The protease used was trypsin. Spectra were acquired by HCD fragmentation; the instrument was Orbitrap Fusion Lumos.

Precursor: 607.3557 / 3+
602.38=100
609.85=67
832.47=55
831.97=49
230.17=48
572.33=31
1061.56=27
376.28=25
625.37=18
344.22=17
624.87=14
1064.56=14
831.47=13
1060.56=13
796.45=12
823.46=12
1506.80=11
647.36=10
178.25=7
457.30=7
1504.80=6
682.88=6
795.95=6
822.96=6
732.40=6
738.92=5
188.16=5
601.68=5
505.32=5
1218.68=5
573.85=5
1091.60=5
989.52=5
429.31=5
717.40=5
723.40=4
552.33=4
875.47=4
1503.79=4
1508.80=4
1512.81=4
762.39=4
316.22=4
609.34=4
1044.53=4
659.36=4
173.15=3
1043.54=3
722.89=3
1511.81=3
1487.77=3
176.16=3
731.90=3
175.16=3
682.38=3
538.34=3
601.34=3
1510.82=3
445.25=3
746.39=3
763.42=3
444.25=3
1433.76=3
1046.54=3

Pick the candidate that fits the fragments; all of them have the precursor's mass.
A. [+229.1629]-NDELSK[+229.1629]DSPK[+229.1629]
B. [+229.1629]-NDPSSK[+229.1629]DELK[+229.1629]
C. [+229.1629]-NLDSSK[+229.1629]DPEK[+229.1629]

C fits best. Count of matched b and y ions: 4 for A, 4 for B and 16 for C.

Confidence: 99%
Fragment matches:
mz,ion
376.28,y1
505.32,y2
602.38,y3
717.40,y4
624.87,y7^2
682.38,y8^2
738.92,y9^2
344.22,b1
457.30,b2
572.33,b3
659.36,b4
746.39,b5
552.33,b6^2
1218.68,b7
609.85,b7^2
722.89,b9^2
601.34,b7-NH3^2
316.22,a1
429.31,a2
601.68,precursor-NH3^3
647.36,internal DSSK[+229.1629]
230.17,cleaved tag
625.37,y7^2+i
723.40,b9^2+i